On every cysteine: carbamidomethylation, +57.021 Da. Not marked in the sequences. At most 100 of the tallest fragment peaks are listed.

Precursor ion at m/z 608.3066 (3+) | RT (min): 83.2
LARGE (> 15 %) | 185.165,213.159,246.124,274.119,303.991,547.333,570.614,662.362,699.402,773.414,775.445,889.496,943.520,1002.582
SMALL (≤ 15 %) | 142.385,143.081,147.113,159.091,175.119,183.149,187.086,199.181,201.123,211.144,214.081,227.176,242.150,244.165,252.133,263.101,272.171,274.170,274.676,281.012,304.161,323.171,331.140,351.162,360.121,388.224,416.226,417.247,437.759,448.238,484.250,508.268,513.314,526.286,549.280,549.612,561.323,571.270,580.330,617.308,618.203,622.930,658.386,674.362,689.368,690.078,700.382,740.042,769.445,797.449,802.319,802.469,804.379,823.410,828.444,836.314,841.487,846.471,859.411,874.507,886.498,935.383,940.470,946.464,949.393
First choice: LPM(+15.99)DEEAFVIDFKPR [high, 99%]
Molecular formula: C83H127N19O25S; Theoretical neutral mass: 1821.8971 Da; Precursor mass error: +0.5 ppm; Cleavages seen: 9 of 14; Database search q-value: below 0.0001; Observed mass: 1821.898 Da; Order taken from the database: M3-A7, F12-K13
Peak identities: 570.614 y14^3+; 662.362 y5; 775.445 y6; 547.333 y4; 175.119 y1; 874.507 y7; 949.393 b8; 272.171 y2; 802.319 b7; 388.224 y6^2+; 183.149 a2; 437.759 y7^2+; 323.171 y5-17^2+; 274.170 y4^2+; 211.144 b2
Likely co-fragmented peptide: VIISLQLTAEK, 2+, precursor 607.87. Ions: 147.113 y1; 213.159 b2; 448.238 y4; 561.323 y5; 802.469 y7; 889.496 y8; 1002.582 y9

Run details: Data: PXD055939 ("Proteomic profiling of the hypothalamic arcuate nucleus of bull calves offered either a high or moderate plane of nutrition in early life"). Taxonomy: Bos taurus. Recorded for this sample: material: hypothalamic arcuate nucleus. Protein cleavage by trypsin. Instrument: Q Exactive HF; fragmentation: HCD.